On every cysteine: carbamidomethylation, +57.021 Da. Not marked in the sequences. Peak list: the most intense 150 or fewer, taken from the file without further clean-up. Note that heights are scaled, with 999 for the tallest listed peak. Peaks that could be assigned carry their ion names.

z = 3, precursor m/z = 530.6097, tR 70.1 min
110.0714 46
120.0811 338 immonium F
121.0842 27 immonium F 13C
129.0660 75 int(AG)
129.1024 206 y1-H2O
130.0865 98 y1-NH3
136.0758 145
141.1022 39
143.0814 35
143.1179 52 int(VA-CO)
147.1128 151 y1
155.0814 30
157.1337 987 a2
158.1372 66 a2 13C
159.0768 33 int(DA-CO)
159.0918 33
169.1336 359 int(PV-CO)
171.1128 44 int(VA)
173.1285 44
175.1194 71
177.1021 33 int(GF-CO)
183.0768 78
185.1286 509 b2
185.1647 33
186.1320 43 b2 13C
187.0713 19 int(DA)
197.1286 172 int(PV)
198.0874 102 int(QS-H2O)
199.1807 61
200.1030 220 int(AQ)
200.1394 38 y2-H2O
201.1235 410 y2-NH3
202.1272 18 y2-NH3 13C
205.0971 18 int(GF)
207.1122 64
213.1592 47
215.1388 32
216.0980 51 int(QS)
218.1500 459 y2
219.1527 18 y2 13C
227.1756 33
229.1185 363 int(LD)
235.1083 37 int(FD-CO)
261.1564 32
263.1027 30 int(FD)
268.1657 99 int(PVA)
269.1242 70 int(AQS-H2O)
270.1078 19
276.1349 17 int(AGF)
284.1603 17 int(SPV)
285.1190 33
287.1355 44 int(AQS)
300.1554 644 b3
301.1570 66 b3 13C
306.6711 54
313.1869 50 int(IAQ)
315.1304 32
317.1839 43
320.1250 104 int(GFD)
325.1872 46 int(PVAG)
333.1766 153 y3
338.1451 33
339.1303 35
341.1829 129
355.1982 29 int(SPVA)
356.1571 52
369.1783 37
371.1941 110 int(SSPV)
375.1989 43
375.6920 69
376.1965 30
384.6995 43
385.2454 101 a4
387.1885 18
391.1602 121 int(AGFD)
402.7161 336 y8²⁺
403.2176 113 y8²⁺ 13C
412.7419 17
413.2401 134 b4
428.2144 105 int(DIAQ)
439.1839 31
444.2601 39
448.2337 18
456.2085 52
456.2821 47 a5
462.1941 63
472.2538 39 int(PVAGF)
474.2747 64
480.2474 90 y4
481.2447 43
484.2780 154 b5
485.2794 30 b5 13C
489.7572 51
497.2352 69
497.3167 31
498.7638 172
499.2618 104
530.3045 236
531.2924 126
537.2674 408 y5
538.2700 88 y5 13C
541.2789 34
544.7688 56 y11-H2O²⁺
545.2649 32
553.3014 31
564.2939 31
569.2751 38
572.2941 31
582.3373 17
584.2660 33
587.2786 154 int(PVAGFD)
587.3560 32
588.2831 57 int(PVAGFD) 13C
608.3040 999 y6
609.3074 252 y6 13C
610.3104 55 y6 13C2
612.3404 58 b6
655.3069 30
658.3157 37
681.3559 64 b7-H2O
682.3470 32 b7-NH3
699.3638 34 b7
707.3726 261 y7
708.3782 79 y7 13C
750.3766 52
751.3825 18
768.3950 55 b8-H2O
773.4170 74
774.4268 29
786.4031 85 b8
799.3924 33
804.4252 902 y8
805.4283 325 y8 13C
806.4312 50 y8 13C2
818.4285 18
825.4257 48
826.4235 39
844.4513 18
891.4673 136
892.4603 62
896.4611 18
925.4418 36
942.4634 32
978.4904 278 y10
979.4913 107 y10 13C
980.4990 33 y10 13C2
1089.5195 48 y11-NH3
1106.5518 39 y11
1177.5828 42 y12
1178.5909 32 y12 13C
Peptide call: ALDIAQSSPVAGFDAK - confident, 99%
Error: -1.5 ppm
Share of listed intensity explained: 77%
Backbone bonds with an ion: 14 of 15
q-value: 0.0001
Order taken from the database: A1-L2

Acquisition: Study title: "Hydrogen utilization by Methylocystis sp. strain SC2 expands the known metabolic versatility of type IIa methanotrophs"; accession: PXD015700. The sample is from Methylocystis hydrogenophila. Conditions of this sample: strain: SC2; material: cells. Proteolysis was carried out with trypsin. MS used: Q Exactive.